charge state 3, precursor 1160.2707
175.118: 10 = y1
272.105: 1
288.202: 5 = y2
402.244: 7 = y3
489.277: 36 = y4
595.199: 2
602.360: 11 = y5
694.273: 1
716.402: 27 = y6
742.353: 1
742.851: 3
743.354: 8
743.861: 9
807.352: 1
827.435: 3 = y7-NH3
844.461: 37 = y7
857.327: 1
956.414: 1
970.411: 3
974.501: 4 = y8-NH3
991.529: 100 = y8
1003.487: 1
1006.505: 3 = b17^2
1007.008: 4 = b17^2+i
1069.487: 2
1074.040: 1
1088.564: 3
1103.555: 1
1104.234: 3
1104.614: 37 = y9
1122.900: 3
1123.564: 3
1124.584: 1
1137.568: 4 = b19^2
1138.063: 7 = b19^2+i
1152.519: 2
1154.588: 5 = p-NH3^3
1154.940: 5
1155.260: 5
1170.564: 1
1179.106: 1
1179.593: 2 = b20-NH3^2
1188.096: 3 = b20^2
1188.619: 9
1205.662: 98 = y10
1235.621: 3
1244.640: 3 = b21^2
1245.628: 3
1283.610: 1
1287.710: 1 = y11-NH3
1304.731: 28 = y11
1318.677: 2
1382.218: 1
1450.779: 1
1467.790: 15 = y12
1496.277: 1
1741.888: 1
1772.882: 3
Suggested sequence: (pyro)-QELLEELPILYNSRIGC(cam)YVTIFQNISNLR (0.90)
PTMs: cyclisation to pyroglutamate on the N-terminus and carbamidomethylation on C17; Molecular formula: C157H248N40O47S; Precursor mass error: -1.8 ppm; Explained intensity: 84%; Protein: Bridging integrator 2 (BIN2, Q9UBW5); Protein positions: 189-217; Organism: Homo sapiens; Order taken from the database: Q1-C17

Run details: Species sampled: Homo sapiens. Fragmentation was carried out by HCD.